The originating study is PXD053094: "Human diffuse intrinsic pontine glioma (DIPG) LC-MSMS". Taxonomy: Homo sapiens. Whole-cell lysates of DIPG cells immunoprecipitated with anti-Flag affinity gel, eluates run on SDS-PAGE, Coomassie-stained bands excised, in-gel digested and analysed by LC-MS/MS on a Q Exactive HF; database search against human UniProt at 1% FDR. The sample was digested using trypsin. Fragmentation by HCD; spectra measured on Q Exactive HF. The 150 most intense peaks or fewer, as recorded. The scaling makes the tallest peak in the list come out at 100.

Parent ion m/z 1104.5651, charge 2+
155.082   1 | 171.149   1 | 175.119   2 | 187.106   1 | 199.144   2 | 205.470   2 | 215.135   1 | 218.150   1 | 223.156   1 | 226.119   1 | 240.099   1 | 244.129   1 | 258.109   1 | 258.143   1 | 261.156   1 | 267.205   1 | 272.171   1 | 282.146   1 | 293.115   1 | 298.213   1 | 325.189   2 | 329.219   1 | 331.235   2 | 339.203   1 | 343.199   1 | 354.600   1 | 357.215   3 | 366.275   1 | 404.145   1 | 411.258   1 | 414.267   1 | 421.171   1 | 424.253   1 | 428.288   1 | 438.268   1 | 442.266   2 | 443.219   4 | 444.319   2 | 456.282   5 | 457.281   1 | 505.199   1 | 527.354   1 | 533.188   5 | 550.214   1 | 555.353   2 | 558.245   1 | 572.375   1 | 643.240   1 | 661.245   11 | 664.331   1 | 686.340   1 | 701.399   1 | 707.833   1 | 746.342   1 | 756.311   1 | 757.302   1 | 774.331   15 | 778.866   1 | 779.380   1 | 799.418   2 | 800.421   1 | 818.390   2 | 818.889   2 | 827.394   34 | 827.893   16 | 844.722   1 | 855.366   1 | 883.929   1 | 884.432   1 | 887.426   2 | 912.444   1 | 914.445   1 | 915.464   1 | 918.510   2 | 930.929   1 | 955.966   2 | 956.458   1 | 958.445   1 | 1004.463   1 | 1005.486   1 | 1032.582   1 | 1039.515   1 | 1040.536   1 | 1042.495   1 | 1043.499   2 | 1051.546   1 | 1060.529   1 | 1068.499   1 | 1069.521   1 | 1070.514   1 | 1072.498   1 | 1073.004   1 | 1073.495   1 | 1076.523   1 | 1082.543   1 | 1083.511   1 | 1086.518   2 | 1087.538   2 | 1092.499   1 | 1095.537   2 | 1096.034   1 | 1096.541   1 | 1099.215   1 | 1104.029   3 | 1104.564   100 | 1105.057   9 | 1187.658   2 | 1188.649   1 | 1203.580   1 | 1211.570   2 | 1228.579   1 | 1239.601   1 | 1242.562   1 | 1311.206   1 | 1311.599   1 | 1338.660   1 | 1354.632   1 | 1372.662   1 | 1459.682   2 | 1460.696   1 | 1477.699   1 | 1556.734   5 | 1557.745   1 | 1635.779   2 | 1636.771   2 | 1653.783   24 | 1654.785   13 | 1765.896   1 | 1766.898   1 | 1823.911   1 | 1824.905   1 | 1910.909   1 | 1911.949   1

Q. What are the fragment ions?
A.
  171.149 a2
  175.119 y1
  187.106 internal-VS
  199.144 b2
  244.129 internal-KD
  258.143 internal-SGL
  282.146 internal-PPS
  298.213 b3
  343.199 internal-VVSG
  357.215 internal-DLK
  424.253 b5-H2O
  442.266 b5
  443.219 y3
  527.354 a6
  555.353 b6
  558.245 y4
  686.340 y5
  778.866 y13^2
  799.418 y6
  800.421 y6+i
  818.390 y14-H2O^2
  818.889 y14-H2O^2+i
  827.394 y14^2
  827.893 y14^2+i
  883.929 y15^2
  884.432 y15^2+i
  912.444 y16^2
  914.445 y7
  955.966 y17^2
  1005.486 y18^2
  1042.495 y8
  1104.564 prec^2
  1105.057 prec^2+i
  1211.570 y9-NH3
  1228.579 y9
  1354.632 y11-H2O
  1372.662 y11
  1459.682 y12
  1460.696 y12+i
  1556.734 y13
  1557.745 y13+i
  1635.779 y14-H2O
  1636.771 y14-H2O+i
  1653.783 y14
  1654.785 y14+i
  1765.896 b17
  1766.898 b17+i
  1823.911 y16
  1824.905 y16+i
  1910.909 y17

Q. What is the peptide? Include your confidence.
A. VVVSGLPPSGSWQDLKDHMR
Match probability: 0.99

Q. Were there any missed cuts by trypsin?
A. Number missed: 1, directly after K16.

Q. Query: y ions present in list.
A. y1, y3, y4, y5, y6, y7, y8, y9, y11, y12, y13, y14, y15, y16, y17 and y18.